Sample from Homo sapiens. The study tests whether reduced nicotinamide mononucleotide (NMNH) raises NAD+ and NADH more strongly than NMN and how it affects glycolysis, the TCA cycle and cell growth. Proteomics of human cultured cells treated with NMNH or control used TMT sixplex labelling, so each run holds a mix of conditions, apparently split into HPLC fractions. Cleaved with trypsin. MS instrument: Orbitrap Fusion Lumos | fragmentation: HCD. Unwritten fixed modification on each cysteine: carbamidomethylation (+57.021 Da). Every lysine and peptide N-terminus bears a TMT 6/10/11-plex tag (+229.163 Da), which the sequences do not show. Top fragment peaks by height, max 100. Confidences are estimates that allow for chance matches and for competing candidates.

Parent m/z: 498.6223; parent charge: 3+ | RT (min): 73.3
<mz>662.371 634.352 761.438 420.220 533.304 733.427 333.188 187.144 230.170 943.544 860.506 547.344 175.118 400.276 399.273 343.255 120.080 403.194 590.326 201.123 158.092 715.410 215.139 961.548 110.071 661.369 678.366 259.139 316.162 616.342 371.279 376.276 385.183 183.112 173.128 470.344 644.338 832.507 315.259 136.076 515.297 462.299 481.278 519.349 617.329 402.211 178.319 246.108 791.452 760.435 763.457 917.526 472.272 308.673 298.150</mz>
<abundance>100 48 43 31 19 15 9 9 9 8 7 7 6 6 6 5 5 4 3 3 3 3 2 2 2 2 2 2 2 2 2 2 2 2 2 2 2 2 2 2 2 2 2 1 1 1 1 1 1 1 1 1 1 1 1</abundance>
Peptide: IGFDVVTLSGTR (prob. 0.99)
Modified residues: only the fixed ones | Molecular formula: C64[13C]4H113N16[15N]O20 | Intensity explained: 90% | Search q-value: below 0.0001 | Neutral mass: 1492.845 Da
Peak identities: y1 175.118, y3 333.188, y4 420.220, y5 533.304, y6 634.352, y7 733.427, b1 343.255, b2 400.276, b3 547.344, b4 662.371, b5 761.438, b6 860.506, b7 961.548, y1-NH3 158.092, y2-NH3 259.139, y3-NH3 316.162, y4-H2O 402.211, y4-NH3 403.194, y5-H2O 515.297, y6-H2O 616.342, y6-NH3 617.329, y6-H2O++ 308.673, y7-H2O 715.410, b7-H2O 943.544, a1 315.259, a3 519.349, internal VT-CO 173.128, internal VT-H2O 183.112, internal TL-CO 187.144, internal VT 201.123, internal TL 215.139, internal SGT 246.108, imm F 120.080, cleaved tag 230.170